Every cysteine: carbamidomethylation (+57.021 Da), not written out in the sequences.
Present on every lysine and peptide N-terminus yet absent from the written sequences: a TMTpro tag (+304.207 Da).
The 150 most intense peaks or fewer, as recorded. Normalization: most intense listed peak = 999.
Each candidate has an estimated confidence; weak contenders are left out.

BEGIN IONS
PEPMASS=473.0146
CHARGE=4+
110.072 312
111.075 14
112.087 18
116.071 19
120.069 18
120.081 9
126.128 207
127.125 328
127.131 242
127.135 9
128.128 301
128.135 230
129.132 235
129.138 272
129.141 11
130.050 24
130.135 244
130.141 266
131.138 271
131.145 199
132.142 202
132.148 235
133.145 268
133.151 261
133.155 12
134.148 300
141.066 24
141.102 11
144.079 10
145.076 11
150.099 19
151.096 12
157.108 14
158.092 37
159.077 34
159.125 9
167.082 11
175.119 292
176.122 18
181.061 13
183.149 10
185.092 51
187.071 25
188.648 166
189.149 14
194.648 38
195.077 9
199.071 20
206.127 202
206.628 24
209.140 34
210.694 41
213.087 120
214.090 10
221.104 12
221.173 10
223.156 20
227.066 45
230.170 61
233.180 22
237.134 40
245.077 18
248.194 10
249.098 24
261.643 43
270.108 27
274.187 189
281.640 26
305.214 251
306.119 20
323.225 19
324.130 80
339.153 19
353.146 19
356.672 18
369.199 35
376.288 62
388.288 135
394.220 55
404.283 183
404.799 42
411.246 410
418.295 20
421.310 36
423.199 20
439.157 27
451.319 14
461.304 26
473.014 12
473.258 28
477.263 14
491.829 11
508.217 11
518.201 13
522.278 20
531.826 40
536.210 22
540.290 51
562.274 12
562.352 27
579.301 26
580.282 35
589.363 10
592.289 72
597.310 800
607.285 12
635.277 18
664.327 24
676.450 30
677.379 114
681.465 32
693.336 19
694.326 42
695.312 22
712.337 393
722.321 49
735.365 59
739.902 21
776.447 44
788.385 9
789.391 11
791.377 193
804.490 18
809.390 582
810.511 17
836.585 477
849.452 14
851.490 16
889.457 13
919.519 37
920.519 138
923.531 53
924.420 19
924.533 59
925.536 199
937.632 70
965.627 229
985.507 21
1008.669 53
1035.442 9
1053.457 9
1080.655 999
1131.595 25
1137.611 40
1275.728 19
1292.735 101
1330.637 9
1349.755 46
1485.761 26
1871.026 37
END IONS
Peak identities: 175.119 (y1) | 274.187 (y2) | 411.246 (y3) | 206.127 (y3^2) | 540.290 (y4) | 597.310 (y5) | 712.337 (y6) | 356.672 (y6^2) | 809.390 (y7) | 924.420 (y8) | 1053.457 (y9) | 1485.761 (y10) | 404.283 (b1) | 836.585 (b2) | 965.627 (b3) | 1080.655 (b4) | 589.363 (b5^2) | 1292.735 (b6) | 1349.755 (b7) | 739.902 (b8^2) | 157.108 (y1-H2O) | 158.092 (y1-NH3) | 394.220 (y3-NH3) | 522.278 (y4-H2O) | 261.643 (y4-H2O^2) | 579.301 (y5-H2O) | 580.282 (y5-NH3) | 694.326 (y6-H2O) | 695.312 (y6-NH3) | 791.377 (y7-H2O) | 1035.442 (y9-H2O) | 531.826 (b4-H2O^2) | 849.452 (b10-NH3^2) | 376.288 (a1) | 937.632 (a3) | 473.014 (precursor^4) | 159.077 (int GE-CO) | 185.092 (int DP-CO) | 187.071 (int GE) | 209.140 (int HV-CO) | 213.087 (int DP) | 227.066 (int ED-H2O) | 237.134 (int HV) | 245.077 (int ED) | 270.108 (int PDG) | 306.119 (int GEH-H2O) | 324.130 (int GEH) | 423.199 (int GEHV) | 439.157 (int DGEH) | 536.210 (int PDGEH) | 562.352 (int KE) | 635.277 (int PDGEHV) | 677.379 (int KED) | 110.072 (H immonium) | 112.087 (R-NH3 immonium) | 305.214 (whole tag) | 126.128 (tag reporter) | 127.125 (tag reporter) | 127.131 (tag reporter) | 127.135 (tag reporter) | 128.128 (tag reporter) | 128.135 (tag reporter) | 129.132 (tag reporter) | 129.138 (tag reporter) | 129.141 (tag reporter) | 130.135 (tag reporter) | 130.141 (tag reporter) | 131.138 (tag reporter) | 131.145 (tag reporter) | 132.142 (tag reporter) | 132.148 (tag reporter) | 133.145 (tag reporter) | 133.151 (tag reporter) | 133.155 (tag reporter) | 134.148 (tag reporter) | 111.075 (H immonium isotope) | 176.122 (y1 isotope) | 206.628 (y3^2 isotope) | 214.090 (int DP isotope)
Plausible peptides:
  VKEDPDGEHVR (near certain, 99%)
Modified residues: only the fixed ones; Theoretical neutral mass: 1888.0300 Da; Cleavages seen: 10 of 10; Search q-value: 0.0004; Order taken from the database: none

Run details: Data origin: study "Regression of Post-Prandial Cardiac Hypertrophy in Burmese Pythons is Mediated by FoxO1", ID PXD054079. The sample under study is from Python bivittatus. Protein cleavage by trypsin. MS used: Q Exactive HF-X. These are deconvoluted peaks, so an ion of higher charge, the precursor included, can appear at its 1+ m/z.